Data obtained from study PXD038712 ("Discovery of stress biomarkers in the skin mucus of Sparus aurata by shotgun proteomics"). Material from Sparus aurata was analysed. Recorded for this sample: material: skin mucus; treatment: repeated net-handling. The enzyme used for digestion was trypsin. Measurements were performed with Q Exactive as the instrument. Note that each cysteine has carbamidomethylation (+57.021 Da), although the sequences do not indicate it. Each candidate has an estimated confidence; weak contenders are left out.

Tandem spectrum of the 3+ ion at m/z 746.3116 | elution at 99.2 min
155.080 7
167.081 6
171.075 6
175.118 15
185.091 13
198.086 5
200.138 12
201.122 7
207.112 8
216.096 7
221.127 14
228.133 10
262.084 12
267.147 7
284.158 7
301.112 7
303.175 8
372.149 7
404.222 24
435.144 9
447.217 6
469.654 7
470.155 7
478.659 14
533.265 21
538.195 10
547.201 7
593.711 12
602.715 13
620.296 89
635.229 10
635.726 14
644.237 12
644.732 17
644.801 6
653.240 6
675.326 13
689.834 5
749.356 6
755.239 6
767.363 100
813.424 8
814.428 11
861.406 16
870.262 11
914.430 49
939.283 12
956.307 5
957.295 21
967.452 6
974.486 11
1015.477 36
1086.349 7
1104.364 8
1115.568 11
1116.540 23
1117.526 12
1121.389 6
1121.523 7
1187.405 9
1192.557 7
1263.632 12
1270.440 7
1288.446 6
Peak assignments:
y1 +R	175.118
y3 +GA	303.175
y4 +T	404.222
y5 +E	533.265
y6 +S	620.296
y7 +F	767.363
y8 +F	914.430
y9 +T	1015.477
b2 +QS	216.096
b10	1121.389
y7-H2O	749.356
b2-H2O	198.086
b7-NH3	755.239
b8-NH3	870.262
b8-H2O^2	435.144
b9-H2O	956.307
b9-NH3	957.295
b9-H2O^2	478.659
b10-NH3	1104.364
b11-H2O^2	602.715
b12-H2O^2	653.240
Interpretation: QSGSCHDDSFTTFFSETGAR
Estimated probability: 0.99
Runners-up: none in contention
Share of listed intensity explained: 53% | Protein match: Tubulin alpha chain (TUBA4A, A0A671Z4W3) | Location: 41-60 | Taxon: Sparus aurata | Observed mass: 2235.913 Da